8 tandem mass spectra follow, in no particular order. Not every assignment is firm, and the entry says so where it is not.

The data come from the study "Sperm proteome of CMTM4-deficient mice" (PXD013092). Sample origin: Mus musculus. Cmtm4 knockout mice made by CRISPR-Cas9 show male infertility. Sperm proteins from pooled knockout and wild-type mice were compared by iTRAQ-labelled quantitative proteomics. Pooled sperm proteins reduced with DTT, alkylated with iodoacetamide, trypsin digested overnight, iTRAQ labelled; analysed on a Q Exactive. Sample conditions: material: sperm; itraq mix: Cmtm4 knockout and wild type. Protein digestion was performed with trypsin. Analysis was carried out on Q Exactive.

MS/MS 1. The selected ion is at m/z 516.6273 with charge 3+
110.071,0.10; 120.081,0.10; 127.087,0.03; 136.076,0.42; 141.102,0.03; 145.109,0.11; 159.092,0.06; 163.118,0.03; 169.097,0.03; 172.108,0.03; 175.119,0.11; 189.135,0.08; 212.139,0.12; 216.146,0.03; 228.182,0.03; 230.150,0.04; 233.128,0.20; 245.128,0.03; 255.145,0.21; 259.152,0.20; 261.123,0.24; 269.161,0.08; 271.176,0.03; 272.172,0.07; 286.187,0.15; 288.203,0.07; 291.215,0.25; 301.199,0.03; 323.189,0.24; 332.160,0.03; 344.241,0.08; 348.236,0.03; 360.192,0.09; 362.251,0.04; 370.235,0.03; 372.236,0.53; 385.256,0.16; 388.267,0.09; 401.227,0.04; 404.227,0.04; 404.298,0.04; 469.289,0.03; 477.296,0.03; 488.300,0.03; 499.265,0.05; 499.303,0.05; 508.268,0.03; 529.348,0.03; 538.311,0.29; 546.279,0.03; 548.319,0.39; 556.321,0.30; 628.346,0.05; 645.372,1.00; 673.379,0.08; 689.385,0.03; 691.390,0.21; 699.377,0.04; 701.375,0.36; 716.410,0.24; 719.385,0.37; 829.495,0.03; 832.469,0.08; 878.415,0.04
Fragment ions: y1+ = 189.135 | y2+ = 286.187 | y3+ = 385.256 | y4+ = 548.319 | y5+ = 645.372 | y5++ = 323.189 | y6+ = 716.410 | y7+ = 829.495 | b1+ = 259.152 | b2+ = 372.236 | b3+ = 469.289 | b4+ = 556.321 | b5+ = 719.385 | b6+ = 832.469 | y1-NH3+ = 172.108 | y2-NH3+ = 269.161 | y5-NH3+ = 628.346 | y6-NH3+ = 699.377 | b4-H2O+ = 538.311 | b5-H2O+ = 701.375 | a2+ = 344.241 | a5+ = 691.390 | int(AP-CO) = 141.102 | int(AP) = 169.097 | int(PY-CO) = 233.128 | int(PY) = 261.123 | int(APY) = 332.160 | int(PYV) = 360.192 | imm Y = 136.076 | whole tag = 145.109
Candidate peptides: {"(itraq4)-NIPSYIAPYVPR(me)": 0.90}

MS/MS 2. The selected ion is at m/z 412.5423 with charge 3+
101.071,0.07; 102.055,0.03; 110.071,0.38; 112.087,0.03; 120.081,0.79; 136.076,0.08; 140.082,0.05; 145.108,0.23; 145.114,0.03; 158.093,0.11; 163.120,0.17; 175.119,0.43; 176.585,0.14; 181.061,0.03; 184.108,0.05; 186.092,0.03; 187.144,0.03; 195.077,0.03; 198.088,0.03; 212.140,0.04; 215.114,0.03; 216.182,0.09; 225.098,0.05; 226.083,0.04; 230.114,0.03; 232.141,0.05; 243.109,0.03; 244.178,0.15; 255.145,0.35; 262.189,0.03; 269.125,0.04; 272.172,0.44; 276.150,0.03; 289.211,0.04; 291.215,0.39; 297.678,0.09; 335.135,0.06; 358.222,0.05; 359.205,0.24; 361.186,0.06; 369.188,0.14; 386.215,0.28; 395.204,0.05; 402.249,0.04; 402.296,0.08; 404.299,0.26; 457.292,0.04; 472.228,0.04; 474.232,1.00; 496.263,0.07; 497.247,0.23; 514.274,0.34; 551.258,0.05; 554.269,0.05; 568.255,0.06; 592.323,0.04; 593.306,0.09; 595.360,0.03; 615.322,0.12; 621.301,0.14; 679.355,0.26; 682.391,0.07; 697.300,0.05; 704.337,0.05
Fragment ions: y1+ = 175.119 | y2+ = 272.172 | y3+ = 386.215 | y4+ = 514.274 | y5+ = 615.322 | b1+ = 244.178 | b2+ = 359.205 | b3+ = 474.232 | b4+ = 621.301 | y1-NH3+ = 158.093 | y2-NH3+ = 255.145 | y3-NH3+ = 369.188 | y4-H2O+ = 496.263 | y4-NH3+ = 497.247 | b5-H2O+ = 704.337 | a1+ = 216.182 | a4+ = 593.306 | int(QN-CO) = 215.114 | int(TQ) = 230.114 | int(QN) = 243.109 | imm Q = 101.071 | imm R-NH3 = 112.087 | imm F = 120.081 | whole tag = 145.108
Candidate peptides: {"(itraq4)-VN(deam)DFTQNPR": 0.98}

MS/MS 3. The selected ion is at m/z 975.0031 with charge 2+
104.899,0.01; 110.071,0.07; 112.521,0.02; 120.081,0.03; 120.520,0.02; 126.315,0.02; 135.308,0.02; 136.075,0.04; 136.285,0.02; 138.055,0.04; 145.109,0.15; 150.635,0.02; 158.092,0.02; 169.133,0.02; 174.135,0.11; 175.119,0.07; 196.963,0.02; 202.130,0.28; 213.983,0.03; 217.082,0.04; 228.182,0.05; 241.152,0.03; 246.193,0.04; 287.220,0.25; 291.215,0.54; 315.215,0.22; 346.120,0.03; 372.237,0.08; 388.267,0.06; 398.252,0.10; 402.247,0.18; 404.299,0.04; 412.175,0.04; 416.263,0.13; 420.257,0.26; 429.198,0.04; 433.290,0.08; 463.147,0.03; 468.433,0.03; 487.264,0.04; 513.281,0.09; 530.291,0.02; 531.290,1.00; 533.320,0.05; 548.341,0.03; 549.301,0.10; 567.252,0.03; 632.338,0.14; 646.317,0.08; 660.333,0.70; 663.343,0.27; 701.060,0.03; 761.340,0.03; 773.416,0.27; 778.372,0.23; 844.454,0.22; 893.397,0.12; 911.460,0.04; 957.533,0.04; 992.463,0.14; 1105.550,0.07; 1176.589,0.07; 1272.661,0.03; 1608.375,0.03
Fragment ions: y1+ = 291.215 | y2+ = 420.257 | y3+ = 549.301 | y4+ = 663.343 | y5+ = 778.372 | y6+ = 893.397 | y7+ = 992.463 | y8+ = 1105.550 | y9+ = 1176.589 | b1+ = 202.130 | b2+ = 315.215 | b3+ = 416.263 | b4+ = 531.290 | b5+ = 660.333 | b6+ = 773.416 | b7+ = 844.454 | b8+ = 957.533 | y2-H2O+ = 402.247 | y4-NH3+ = 646.317 | y5-NH3+ = 761.340 | b3-H2O+ = 398.252 | b4-H2O+ = 513.281 | a1+ = 174.135 | a2+ = 287.220 | a3+ = 388.267 | a5+ = 632.338 | int(TD) = 217.082 | int(DELA) = 429.198 | whole tag = 145.109
Candidate peptides: {"(itraq4)-GLTDELALVDN(deam)NEEK(itraq4)": 0.99}

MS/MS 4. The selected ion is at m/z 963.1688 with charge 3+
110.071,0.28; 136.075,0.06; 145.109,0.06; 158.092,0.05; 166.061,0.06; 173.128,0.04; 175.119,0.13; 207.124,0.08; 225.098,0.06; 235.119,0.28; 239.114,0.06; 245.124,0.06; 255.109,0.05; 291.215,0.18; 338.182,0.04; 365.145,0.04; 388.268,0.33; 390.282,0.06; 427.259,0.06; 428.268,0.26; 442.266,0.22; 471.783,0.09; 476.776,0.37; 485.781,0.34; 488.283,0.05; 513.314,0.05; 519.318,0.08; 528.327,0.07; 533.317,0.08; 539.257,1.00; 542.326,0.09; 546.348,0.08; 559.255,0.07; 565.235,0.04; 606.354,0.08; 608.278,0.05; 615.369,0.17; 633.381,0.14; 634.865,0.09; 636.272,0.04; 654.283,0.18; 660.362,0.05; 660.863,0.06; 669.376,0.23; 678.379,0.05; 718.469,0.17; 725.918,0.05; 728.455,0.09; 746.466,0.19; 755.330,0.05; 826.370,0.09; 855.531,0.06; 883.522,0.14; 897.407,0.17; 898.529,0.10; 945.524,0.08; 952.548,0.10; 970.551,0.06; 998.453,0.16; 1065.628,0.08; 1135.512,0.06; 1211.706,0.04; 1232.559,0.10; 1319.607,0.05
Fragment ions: y1+ = 175.119 | y5+ = 539.257 | y6+ = 654.283 | y7+ = 755.330 | y8+ = 826.370 | y9+ = 897.407 | y10+ = 998.453 | y11+ = 1135.512 | y12+ = 1232.559 | y13+ = 1319.607 | b2+ = 546.348 | b3+ = 633.381 | b4+ = 746.466 | b5+ = 883.522 | b5++ = 442.266 | b6+ = 970.551 | b6++ = 485.781 | b7++ = 542.326 | b8+ = 1211.706 | b8++ = 606.354 | b9++ = 634.865 | b10++ = 678.379 | y1-NH3+ = 158.092 | y2-NH3+ = 245.124 | y6-H2O+ = 636.272 | y11-H2O++ = 559.255 | y12-NH3++ = 608.278 | b3-H2O+ = 615.369 | b4-H2O+ = 728.455 | b6-H2O+ = 952.548 | b6-H2O++ = 476.776 | b7-H2O+ = 1065.628 | b7-H2O++ = 533.317 | b10-H2O++ = 669.376 | b11-H2O++ = 725.918 | a4+ = 718.469 | a5+ = 855.531 | int(PH-CO) = 207.124 | int(HS) = 225.098 | int(PH) = 235.119 | int(HT) = 239.114 | int(SIH) = 338.182 | int(GGYS) = 365.145 | imm H = 110.071 | imm Y = 136.075 | whole tag = 145.109
Candidate peptides: {"(itraq4)-K(itraq4)ESIHSIQGSIVSPHTAATN(deam)GGYSR as its M+1 isotope": 0.90}

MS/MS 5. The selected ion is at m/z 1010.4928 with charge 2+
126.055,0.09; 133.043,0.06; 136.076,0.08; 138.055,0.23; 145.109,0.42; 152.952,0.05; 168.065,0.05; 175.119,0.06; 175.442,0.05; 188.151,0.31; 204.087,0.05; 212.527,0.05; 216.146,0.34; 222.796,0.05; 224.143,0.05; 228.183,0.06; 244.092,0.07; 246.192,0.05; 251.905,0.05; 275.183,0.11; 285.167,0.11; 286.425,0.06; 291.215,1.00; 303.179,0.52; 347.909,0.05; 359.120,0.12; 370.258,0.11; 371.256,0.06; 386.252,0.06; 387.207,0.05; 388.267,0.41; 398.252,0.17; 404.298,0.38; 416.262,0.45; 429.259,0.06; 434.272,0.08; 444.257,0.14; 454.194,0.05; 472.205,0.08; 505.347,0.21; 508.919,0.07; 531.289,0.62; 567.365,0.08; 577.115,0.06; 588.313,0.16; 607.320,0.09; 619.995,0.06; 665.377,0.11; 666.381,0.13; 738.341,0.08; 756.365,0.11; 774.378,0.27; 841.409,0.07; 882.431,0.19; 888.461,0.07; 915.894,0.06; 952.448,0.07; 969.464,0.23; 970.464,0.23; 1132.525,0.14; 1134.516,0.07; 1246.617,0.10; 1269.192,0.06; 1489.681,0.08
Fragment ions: y1+ = 291.215 | y2+ = 404.298 | y3+ = 505.347 | y4+ = 665.377 | y6+ = 882.431 | y7+ = 969.464 | y8+ = 1132.525 | b1+ = 216.146 | b2+ = 303.179 | b3+ = 416.262 | b4+ = 531.289 | b5+ = 588.313 | b7+ = 774.378 | b2-H2O+ = 285.167 | b3-H2O+ = 398.252 | b7-H2O+ = 756.365 | a1+ = 188.151 | a2+ = 275.183 | a3+ = 388.267 | int(N(deam)GA) = 244.092 | int(N(deam)GAD) = 359.120 | imm C(cam) = 133.043 | imm Y = 136.076 | whole tag = 145.109 | y4+ M+1 = 666.381 | y7+ M+1 = 970.464
Candidate peptides: {"(itraq4)-ASLN(deam)GADIYSGC(cam)C(cam)TLK(itraq4) as its M+1 isotope": 0.90}

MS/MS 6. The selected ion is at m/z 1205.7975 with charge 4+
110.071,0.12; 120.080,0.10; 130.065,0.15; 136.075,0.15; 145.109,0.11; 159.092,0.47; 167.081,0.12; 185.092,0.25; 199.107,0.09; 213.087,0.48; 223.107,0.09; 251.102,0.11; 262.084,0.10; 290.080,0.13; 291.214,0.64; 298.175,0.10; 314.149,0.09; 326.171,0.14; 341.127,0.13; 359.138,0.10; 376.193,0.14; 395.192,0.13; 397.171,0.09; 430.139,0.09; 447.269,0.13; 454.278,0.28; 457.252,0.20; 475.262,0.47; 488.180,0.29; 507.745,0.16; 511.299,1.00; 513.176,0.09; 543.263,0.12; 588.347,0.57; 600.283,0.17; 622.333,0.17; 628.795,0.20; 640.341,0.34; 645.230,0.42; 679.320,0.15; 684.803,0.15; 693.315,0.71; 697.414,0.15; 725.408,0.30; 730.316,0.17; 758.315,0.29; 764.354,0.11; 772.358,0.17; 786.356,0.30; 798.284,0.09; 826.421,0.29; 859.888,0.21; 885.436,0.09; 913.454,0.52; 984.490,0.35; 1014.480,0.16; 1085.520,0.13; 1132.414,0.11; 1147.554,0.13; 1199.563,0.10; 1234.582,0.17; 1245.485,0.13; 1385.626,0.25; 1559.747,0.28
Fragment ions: y1+ = 291.214 | y2+ = 454.278 | y3+ = 511.299 | y4+ = 640.341 | y5+ = 826.421 | y6+ = 913.454 | y7+ = 984.490 | y8+ = 1147.554 | y9+ = 1234.582 | y12+ = 1559.747 | b3+ = 376.193 | b4+ = 475.262 | b5+ = 588.347 | b6+ = 725.408 | b7+ = 885.436 | b8+ = 1014.480 | b8++ = 507.745 | b9+ = 1085.520 | b9++ = 543.263 | b10+ = 1199.563 | b10++ = 600.283 | b11++ = 628.795 | b12+ = 1385.626 | b12++ = 693.315 | b13++ = 786.356 | b14++ = 859.888 | y4-H2O+ = 622.333 | b4-H2O+ = 457.252 | b12-NH3++ = 684.803 | a4+ = 447.269 | a6+ = 697.414 | int(PS-H2O) = 167.081 | int(PS) = 185.092 | int(PT) = 199.107 | int(PN(deam)) = 213.087 | int(SY-CO) = 223.107 | int(SY) = 251.102 | int(TC(cam)) = 262.084 | int(C(cam)E) = 290.080 | int(PSI) = 298.175 | int(IPD) = 326.171 | int(PTC(cam)-H2O) = 341.127 | int(PTC(cam)) = 359.138 | int(PN(deam)GC(cam)) = 430.139 | int(PTC(cam)E) = 488.180 | int(PN(deam)GC(cam)TN) = 645.230 | imm H = 110.071 | imm F = 120.080 | imm Y = 136.075 | imm W = 159.092 | whole tag = 145.109
Candidate peptides: {"(itraq4)-GSSVIHC(cam)EANGEWFPSIPTC(cam)EPN(deam)GC(cam)TNIPDISYASWEGYK(itraq4) as its M+1 isotope": 0.65, "(itraq4)-GSSVIHC(cam)EANGEWFPSIPTC(cam)EPNGC(cam)TNIPDISYASWEGYK(itraq4) as its M+2 isotope": 0.15, "(itraq4)-GSSVIHC(cam)EANGEWFPSIPTC(cam)EPNGC(cam)TN(deam)IPDISYASWEGYK(itraq4) as its M+1 isotope": 0.10}
Deamidation and a 13C precursor both add about 1 Da.

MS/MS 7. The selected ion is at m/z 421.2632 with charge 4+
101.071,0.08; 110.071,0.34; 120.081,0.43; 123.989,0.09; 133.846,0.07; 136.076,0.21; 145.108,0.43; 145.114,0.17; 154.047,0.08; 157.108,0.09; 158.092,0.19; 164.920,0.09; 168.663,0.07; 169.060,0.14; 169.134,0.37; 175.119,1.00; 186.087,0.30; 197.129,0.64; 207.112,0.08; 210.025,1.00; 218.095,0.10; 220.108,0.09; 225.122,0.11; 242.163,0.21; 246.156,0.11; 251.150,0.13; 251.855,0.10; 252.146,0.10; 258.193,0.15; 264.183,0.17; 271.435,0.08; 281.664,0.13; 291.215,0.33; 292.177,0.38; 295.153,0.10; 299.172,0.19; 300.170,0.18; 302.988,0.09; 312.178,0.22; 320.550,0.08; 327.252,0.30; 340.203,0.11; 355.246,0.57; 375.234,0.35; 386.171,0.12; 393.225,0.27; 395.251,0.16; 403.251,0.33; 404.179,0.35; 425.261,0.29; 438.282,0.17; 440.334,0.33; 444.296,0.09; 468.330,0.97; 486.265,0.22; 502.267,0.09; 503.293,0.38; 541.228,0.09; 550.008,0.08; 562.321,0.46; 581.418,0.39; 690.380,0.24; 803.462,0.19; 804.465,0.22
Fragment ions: y1+ = 175.119 | y2+ = 312.178 | y3+ = 425.261 | y4+ = 562.321 | y4++ = 281.664 | y5+ = 690.380 | y6+ = 803.462 | b1+ = 242.163 | b2+ = 355.246 | b3+ = 468.330 | b4+ = 581.418 | y1-H2O+ = 157.108 | y1-NH3+ = 158.092 | y2-NH3+ = 295.153 | y8-NH3++ = 486.265 | a2+ = 327.252 | a3+ = 440.334 | int(LGQ) = 299.172 | imm Q = 101.071 | imm H = 110.071 | whole tag = 145.108
Candidate peptides: {"(itraq4)-PLLLLGQLQHLHR": 0.99}

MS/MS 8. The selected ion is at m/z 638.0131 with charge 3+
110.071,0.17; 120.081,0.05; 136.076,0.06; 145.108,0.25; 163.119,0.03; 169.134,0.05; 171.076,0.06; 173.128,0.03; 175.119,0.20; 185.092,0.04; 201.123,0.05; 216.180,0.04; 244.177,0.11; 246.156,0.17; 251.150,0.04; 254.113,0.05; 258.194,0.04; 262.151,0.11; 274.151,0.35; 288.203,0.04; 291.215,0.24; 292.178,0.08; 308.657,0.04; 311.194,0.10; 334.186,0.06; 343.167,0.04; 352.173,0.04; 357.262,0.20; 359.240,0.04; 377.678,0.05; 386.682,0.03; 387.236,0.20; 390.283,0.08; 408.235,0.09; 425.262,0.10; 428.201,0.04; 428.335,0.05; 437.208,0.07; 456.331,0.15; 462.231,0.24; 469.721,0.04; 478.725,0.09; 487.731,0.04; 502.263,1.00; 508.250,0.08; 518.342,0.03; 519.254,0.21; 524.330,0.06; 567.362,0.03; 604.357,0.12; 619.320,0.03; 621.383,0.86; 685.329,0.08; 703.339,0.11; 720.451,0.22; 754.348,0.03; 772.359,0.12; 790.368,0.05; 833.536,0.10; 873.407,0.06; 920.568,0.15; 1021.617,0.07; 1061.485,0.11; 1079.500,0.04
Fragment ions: y1+ = 175.119 | y2+ = 288.203 | y3+ = 425.262 | y4+ = 524.330 | y5+ = 621.383 | y5++ = 311.194 | y6+ = 720.451 | y7+ = 833.536 | y8+ = 920.568 | y9+ = 1021.617 | b1+ = 246.156 | y3-NH3+ = 408.235 | y5-NH3+ = 604.357 | b6-NH3+ = 685.329 | b7-NH3+ = 772.359 | b8-NH3+ = 873.407 | b10-NH3+ = 1061.485 | int(PVH) = 334.186 | imm H = 110.071 | whole tag = 145.108
Candidate peptides: {"(itraq4)-TTNGPSSTTSLVPVHLR as its M+1 isotope": 0.30, "(itraq4)-APFQS(fo)STTSLVPVHLR": 0.25, "(itraq4)-APFQSS(fo)TTSLVPVHLR": 0.20, "(itraq4)-APFQSST(fo)TSLVPVHLR": 0.10}